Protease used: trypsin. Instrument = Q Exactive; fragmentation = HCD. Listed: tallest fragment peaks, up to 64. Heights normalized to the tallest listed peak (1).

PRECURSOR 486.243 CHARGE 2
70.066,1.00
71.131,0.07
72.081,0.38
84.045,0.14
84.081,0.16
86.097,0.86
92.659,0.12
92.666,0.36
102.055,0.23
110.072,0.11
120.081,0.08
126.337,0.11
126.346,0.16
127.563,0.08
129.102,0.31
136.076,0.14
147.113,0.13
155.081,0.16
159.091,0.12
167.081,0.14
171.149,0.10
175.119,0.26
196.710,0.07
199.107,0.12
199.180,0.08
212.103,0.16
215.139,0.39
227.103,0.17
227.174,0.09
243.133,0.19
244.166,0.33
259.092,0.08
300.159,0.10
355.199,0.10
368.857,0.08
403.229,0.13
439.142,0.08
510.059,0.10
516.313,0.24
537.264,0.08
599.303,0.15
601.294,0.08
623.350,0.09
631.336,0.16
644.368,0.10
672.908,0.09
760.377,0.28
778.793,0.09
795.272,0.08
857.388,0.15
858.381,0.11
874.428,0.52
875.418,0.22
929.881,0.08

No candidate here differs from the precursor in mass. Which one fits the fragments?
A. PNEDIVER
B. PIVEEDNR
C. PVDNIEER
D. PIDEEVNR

PNEDIVER (A). Matching the b and y ions to the spectrum gives 7 for A, 2 for B, 2 for C and 2 for D.

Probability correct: 99%
What each peak is: 70.066 immonium P | 72.081 immonium V | 84.045 immonium E-H2O | 86.097 immonium L/I | 102.055 immonium E | 175.119 y1 | 212.103 b2 | 403.229 y3 | 439.142 b4-NH3 | 516.313 y4 | 631.336 y5 | 760.377 y6 | 857.388 y7-NH3 | 874.428 y7